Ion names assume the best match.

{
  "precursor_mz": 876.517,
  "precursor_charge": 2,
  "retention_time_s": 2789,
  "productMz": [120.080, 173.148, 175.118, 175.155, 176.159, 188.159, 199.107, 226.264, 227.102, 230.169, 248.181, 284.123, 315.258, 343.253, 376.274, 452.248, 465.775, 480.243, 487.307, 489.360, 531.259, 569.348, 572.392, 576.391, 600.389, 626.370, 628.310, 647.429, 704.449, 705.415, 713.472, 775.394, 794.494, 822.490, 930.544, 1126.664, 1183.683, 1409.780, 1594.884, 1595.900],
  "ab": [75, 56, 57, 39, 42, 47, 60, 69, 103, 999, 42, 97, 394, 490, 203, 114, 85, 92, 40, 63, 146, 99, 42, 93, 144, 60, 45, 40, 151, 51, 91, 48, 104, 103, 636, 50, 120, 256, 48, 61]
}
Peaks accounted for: 376.274 is y1 +K[TMT6plex]; 489.360 is y2 +L; 576.391 is y3 +S; 647.429 is y4 +A; 704.449 is y5 +G; 930.544 is y7 +PE; 465.775 is y7^2; 1126.664 is y9 +PV; 1183.683 is y10 +G; 1409.780 is y12 +PE; 343.253 is b1 +[TMT6plex]-L; 569.348 is b3 +PE; 626.370 is b4 +G; 822.490 is b6 +PV; 705.415 is b5-18; 315.258 is a1; 794.494 is a6; 199.107 is int. PE-28; 227.102 is int. PE; 284.123 is int. PEG; 480.243 is int. PEGPV; 230.169 is whole tag
Potential peptides: {"[TMT6plex]-LPEGPVPEGASLK[TMT6plex]": 0.99}
Modifications: a TMT 6/10/11-plex tag on the N-terminus and a TMT 6/10/11-plex tag on K13
Formula: C74[13C]8H136N16[15N]2O23
Monoisotopic mass: 1751.0235 Da
Intensity explained: 78%
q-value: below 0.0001
Protein: Protein AHNAK2 (AHNAK2, Q8IVF2)
Stretches of unproven order: P2-E3, P5-V6, P7-E8

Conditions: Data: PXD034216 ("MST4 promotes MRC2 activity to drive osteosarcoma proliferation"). Organism(s): Homo sapiens. The digest was prepared with trypsin. The mass spectrometer used was Orbitrap Fusion, with HCD as the fragmentation method.